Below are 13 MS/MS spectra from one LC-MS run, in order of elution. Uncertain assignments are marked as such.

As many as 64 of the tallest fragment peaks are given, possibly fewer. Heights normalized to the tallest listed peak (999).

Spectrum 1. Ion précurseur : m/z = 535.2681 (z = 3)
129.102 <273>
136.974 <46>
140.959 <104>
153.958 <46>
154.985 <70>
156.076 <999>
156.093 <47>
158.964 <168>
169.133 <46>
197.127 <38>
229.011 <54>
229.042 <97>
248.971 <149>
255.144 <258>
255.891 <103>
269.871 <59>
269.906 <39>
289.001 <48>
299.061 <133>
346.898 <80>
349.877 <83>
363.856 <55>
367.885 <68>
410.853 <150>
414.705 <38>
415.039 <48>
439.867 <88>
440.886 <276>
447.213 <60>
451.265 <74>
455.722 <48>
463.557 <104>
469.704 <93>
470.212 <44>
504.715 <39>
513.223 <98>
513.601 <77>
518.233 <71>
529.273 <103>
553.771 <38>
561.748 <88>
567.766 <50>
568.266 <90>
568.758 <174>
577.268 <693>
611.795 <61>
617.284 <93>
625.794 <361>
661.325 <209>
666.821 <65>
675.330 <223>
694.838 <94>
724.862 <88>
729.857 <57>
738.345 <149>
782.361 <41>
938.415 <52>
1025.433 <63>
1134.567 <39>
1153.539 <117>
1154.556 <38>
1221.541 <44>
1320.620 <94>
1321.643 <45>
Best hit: KSHGRTQDENPVVH
ID confidence: 0.99
Precursor error: -2.4 ppm | Bond coverage: 7 of 13 | Measured neutral mass: 1602.782 Da | Specificity: one end was not made by the enzyme
Explained peaks:
156.076,y_1
577.268,b_10(2+)
625.794,b_11(2+)
255.144,y_2
675.330,b_12(2+)
568.758,b_10-NH3(2+)
738.345,y_13(2+)
1153.539,b_10
463.557,y_12(3+)
529.273,parent-H2O(3+)
694.838,y_12(2+)
617.284,b_11-NH3(2+)
568.266,b_10-H2O(2+)
724.862,b_13(2+)
451.265,y_4
666.821,b_12-NH3(2+)
447.213,b_8-NH3(2+)
455.722,b_8(2+)
169.133,int. PV-CO
197.127,int. PV

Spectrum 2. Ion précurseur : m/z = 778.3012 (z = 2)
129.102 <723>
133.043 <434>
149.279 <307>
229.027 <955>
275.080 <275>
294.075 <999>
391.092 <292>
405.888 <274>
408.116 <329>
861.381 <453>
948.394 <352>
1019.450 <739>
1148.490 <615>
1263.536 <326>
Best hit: KTC(cam)VAD(cam)ESAENC(cam)D
ID confidence: 0.20
Alternative assignments: KTC(cam)VADE(cam)SAENC(cam)D [0.15]
Measured neutral mass: 1554.588 Da
Explained peaks (best match):
294.075,y_2
1019.450,b_9
1148.490,b_10
861.381,b_7
133.043,immonium C(cam)
948.394,b_8
408.116,y_3
391.092,y_3-NH3
275.080,int. NC(cam)

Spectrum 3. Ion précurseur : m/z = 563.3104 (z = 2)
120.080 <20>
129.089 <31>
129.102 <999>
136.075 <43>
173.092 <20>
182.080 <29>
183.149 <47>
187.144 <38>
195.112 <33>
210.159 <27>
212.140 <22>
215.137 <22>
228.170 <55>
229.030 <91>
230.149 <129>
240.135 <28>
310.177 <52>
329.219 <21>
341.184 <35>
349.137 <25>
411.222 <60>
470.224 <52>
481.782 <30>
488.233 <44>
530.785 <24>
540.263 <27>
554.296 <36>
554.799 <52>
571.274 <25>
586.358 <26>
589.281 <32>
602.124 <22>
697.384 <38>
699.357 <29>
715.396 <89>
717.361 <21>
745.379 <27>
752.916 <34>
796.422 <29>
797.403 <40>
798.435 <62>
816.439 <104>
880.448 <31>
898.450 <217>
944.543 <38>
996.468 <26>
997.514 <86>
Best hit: KVTGSLETKY
ID confidence: 0.99
Precursor error: -1.3 ppm | Bond coverage: 7 of 9 | Measured neutral mass: 1124.606 Da | Specificity: one end was not made by the enzyme
Explained peaks:
898.450,y_8
816.439,b_8
715.396,b_7
997.514,y_9
798.435,b_8-H2O
411.222,y_3
228.170,b_2
310.177,y_2
554.799,parent-NH3(2+)
136.075,immonium Y
797.403,y_7
697.384,b_7-H2O
944.543,b_9
554.296,parent-H2O(2+)
880.448,y_8-H2O
182.080,y_1
540.263,y_4
210.159,b_2-H2O
586.358,b_6
329.219,b_3

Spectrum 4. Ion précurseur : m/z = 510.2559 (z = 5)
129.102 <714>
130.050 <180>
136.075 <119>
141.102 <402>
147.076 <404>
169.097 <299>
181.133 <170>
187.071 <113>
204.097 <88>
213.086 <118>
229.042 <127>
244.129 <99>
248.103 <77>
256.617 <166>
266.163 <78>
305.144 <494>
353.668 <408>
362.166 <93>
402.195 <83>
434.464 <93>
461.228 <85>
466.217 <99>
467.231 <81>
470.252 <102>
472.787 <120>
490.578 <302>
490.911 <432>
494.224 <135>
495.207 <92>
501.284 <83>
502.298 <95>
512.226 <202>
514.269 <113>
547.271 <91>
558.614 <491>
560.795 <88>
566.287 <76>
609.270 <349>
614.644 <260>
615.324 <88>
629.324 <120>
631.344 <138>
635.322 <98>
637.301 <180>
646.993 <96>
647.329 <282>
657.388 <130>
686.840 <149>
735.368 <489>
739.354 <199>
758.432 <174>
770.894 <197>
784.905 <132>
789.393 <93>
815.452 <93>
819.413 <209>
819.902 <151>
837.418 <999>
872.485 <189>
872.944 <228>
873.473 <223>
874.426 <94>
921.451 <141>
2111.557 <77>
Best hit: KHMDPPPAPVQDRSPSPRHPDVS
ID confidence: 0.90
Precursor error: -0.7 ppm | Bond coverage: 8 of 22 | Measured neutral mass: 2546.243 Da | Specificity: one end was not made by the enzyme
Explained peaks:
837.418,y_15(2+)
305.144,b_5(2+)
558.614,y_15(3+)
735.368,b_13(2+)
490.911,b_13(3+) M+1
353.668,b_6(2+)
141.102,int. PA-CO
609.270,b_5
490.578,b_13(3+)
169.097,int. PA
614.644,y_17(3+)
872.944,y_16(2+)
512.226,b_4
739.354,y_13(2+)
256.617,b_4(2+)
921.451,y_17(2+)
494.224,b_4-H2O
213.086,int. DP
646.993,y_18(3+)
874.426,b_8
789.393,y_7-H2O
495.207,b_4-NH3
402.195,b_7(2+)
266.163,b_2
248.103,b_4-NH3(2+)

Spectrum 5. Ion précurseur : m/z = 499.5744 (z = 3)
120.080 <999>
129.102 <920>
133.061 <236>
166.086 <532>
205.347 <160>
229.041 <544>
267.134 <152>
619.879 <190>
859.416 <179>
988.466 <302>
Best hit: KKTEEAGDEIETF
ID confidence: 0.90
Precursor error: -1.9 ppm | Bond coverage: 5 of 12 | Measured neutral mass: 1495.701 Da | Specificity: one end was not made by the enzyme
Explained peaks:
120.080,immonium F
129.102,b_2(2+)
166.086,y_1
988.466,b_9
859.416,b_8
267.134,y_2

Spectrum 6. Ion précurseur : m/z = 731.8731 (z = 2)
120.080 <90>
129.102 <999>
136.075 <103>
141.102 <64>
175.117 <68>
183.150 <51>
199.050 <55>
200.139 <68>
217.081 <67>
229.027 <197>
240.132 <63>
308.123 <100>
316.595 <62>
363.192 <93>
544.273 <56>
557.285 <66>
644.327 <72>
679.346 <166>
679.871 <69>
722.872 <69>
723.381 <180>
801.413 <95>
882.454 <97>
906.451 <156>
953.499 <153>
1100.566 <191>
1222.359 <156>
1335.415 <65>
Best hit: KAVEEPLN(deam)AFKES
ID confidence: 0.95
Precursor error: -2.4 ppm | Bond coverage: 6 of 12 | Measured neutral mass: 1461.732 Da
Explained peaks:
1100.566,b_10
679.346,b_12(2+)
906.451,y_8
953.499,b_9
882.454,b_8
363.192,y_3
120.080,immonium F
722.872,parent-H2O(2+)
200.139,b_2
217.081,y_2-H2O
557.285,b_5
544.273,int. PLN(deam)AF

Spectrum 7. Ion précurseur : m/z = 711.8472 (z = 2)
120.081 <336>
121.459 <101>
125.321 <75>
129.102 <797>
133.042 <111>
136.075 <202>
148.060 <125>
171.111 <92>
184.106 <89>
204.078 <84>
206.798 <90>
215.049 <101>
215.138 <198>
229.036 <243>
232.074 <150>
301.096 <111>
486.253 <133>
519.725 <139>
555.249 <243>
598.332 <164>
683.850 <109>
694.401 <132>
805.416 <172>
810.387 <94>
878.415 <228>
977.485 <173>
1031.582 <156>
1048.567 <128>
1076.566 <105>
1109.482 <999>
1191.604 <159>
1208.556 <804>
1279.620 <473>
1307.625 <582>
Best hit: AC(cam)C(cam)LLYRGDVVP
ID confidence: 0.99
Precursor error: +0.2 ppm | Bond coverage: 7 of 11 | Measured neutral mass: 1421.680 Da | Specificity: one end was not made by the enzyme
Explained peaks:
1109.482,b_9
1208.556,b_10
1307.625,b_11
1279.620,a_11
555.249,b_9(2+)
136.075,immonium Y
215.138,y_2
805.416,y_7
1191.604,y_10
1031.582,y_9
232.074,b_2
486.253,y_5
133.042,immonium C(cam)
204.078,a_2

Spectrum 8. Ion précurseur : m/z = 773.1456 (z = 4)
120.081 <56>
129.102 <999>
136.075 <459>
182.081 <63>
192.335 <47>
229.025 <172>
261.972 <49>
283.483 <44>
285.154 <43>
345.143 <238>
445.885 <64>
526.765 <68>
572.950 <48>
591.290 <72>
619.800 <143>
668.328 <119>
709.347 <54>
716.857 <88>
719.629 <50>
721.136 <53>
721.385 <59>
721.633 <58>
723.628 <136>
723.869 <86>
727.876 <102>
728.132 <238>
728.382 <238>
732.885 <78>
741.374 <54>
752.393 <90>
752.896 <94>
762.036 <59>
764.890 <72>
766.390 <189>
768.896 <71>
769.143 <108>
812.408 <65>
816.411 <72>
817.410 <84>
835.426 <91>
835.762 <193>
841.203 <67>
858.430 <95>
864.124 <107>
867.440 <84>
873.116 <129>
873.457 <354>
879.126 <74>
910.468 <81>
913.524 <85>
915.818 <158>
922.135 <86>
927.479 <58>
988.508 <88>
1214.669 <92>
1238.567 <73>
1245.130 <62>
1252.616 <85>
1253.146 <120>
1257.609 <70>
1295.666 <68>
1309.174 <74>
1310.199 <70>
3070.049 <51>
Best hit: KC(cam)DLHRLEEGPPVTTVLTREDGLKYY
ID confidence: 0.90
Precursor error: -3.8 ppm | Bond coverage: 12 of 25 | Measured neutral mass: 3088.553 Da | Specificity: one end was not made by the enzyme
Explained peaks:
136.075,immonium Y
873.457,b_23(3+) M+1
345.143,y_2
835.762,b_22(3+) M+1
766.390,b_13(2+)
915.818,b_24(3+)
619.800,b_10(2+)
873.116,b_23(3+)
668.328,b_11(2+)
769.143,parent-NH3(4+) M+1
858.430,b_15-H2O(2+)
835.426,b_22(3+)
716.857,b_12(2+)
1252.616,b_22(2+)
867.440,b_15(2+)
1309.174,b_23(2+)
816.411,b_21(3+)
591.290,b_9(2+)
768.896,parent-NH3(4+)
526.765,b_8(2+)
445.885,b_11(3+)
182.081,y_1
285.154,y_4-NH3(2+)

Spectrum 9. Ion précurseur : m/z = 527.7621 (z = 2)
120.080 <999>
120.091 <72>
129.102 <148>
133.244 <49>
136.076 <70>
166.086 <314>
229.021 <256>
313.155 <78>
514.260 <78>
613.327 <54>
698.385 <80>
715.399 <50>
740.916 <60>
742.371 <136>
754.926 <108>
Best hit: KNVD(cam)VEFF
ID confidence: 0.55
Alternative assignments: (cam)-KNVDVEFF [0.10]
Measured neutral mass: 1053.510 Da
Explained peaks (best match):
120.080,immonium F
166.086,y_1
742.371,b_6
313.155,y_2
514.260,b_4
613.327,b_5

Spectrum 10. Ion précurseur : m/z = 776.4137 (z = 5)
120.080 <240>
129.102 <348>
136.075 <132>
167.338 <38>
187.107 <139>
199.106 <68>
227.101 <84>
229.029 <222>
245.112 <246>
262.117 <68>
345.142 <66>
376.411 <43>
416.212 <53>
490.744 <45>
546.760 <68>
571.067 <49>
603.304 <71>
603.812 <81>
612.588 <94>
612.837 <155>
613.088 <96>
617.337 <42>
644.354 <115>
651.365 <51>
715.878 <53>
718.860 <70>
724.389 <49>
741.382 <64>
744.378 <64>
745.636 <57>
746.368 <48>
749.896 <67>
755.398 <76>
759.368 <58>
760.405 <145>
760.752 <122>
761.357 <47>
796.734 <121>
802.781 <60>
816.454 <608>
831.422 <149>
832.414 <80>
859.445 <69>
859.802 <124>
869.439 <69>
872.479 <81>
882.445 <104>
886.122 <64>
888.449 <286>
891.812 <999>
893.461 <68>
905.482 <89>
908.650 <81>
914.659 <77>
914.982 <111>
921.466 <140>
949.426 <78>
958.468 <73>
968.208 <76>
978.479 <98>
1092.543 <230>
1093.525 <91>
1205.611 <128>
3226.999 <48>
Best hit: KSQSLTN(deam)AFNLPEPAPPRPSLSQDEVKAETIRSLR
ID confidence: 0.35
Alternative assignments: KSQ(deam)SLTNAFNLPEPAPPRPSLSQDEVKAETIRSLR [0.20]
Measured neutral mass: 3877.032 Da
Explained peaks (best match):
891.812,y_24(3+)
816.454,y_14(2+)
888.449,b_17-H2O(2+)
120.080,immonium F
1092.543,b_10
831.422,b_8
1205.611,b_11
978.479,b_9
603.812,b_11(2+) M+1
603.304,b_11(2+)
199.106,b_2-NH3
546.760,b_10(2+)
416.212,b_8(2+)

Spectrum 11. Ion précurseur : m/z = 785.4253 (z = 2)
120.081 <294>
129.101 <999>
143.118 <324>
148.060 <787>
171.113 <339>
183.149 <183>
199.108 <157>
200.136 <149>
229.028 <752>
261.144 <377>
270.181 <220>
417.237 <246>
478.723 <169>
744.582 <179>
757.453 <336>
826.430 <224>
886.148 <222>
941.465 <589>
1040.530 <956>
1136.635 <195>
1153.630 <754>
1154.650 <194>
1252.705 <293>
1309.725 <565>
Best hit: KLNQNLN(deam)DVLVGLE
ID confidence: 0.45
Alternative assignments: KLN(deam)QNLNDVLVGLE [0.25]; KLNQN(deam)LNDVLVGLE [0.20]; KLNQ(deam)NLNDVLVGLE [0.05]
Measured neutral mass: 1568.836 Da
Explained peaks (best match):
1040.530,b_9
148.060,y_1
1153.630,b_10
941.465,b_8
1309.725,b_12
261.144,y_2
171.113,int. GL
143.118,int. GL-CO
1252.705,b_11
417.237,y_4
826.430,b_7
270.181,int. LVG

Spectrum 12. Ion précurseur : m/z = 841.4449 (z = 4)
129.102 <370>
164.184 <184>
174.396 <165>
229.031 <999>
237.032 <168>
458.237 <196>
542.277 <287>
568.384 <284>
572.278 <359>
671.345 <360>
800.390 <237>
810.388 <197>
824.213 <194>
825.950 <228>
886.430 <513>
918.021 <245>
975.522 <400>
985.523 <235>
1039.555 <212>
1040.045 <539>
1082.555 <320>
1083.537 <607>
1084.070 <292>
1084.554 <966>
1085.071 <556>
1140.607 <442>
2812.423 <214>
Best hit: KGVGIISEGNETVEDIAARLNIPVSQ(deam)VNPRDA
ID confidence: 0.80
Measured neutral mass: 3361.750 Da
Explained peaks:
1084.554,b_11
1083.537,y_10
1040.045,y_19(2+)
1140.607,b_22(2+)
975.522,y_18(2+)
671.345,y_6
572.278,y_5
1084.070,b_21(2+)
542.277,y_10(2+)
568.384,b_6
918.021,y_17(2+)
800.390,y_7
825.950,y_15(2+)
458.237,y_4

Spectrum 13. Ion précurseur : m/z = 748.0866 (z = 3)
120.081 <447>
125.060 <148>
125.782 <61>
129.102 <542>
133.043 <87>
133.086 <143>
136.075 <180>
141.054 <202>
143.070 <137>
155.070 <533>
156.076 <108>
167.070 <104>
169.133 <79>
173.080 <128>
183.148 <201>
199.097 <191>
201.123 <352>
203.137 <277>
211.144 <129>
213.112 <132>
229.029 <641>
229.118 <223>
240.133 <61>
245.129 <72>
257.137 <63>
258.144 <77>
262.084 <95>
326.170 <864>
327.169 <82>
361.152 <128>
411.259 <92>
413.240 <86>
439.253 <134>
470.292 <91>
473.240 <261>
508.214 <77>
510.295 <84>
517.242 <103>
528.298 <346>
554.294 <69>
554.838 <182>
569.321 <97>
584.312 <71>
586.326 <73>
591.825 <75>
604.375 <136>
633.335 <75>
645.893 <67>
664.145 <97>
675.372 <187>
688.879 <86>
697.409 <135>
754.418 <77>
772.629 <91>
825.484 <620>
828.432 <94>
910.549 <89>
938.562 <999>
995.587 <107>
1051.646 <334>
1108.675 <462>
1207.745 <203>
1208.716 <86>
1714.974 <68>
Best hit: KLIN(deam)GGIAGLIGVTC(cam)VFPIDLA
ID confidence: 0.85
Precursor error: -2.8 ppm | Bond coverage: 9 of 21 | Measured neutral mass: 2241.238 Da
Explained peaks:
938.562,b_10
326.170,int. PID
825.484,b_9
1108.675,b_12
120.081,immonium F
528.298,y_5
1051.646,b_11
203.137,y_2
473.240,int. FPID
1207.745,b_13
675.372,y_6
554.838,b_12(2+)
604.375,b_13(2+)
439.253,int. PIDL
361.152,int. VTC(cam)
470.292,b_4
133.043,immonium C(cam)
413.240,b_9(2+)
510.295,b_5-NH3
169.133,b_3-H2O(2+)
258.144,int. GVT
1714.974,b_17
645.893,b_14-H2O(2+)
240.133,int. GVT-H2O

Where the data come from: The specimen is from Homo sapiens. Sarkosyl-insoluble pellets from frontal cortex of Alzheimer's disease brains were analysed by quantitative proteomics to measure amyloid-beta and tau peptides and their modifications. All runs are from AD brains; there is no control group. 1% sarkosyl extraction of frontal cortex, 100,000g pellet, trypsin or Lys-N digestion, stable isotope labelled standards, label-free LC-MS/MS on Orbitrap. The sample: material: frontal cortex; clinical group: Alzheimer's disease. The proteins had been digested by Lys-N. Fragmentation by HCD; spectra measured on Orbitrap Eclipse.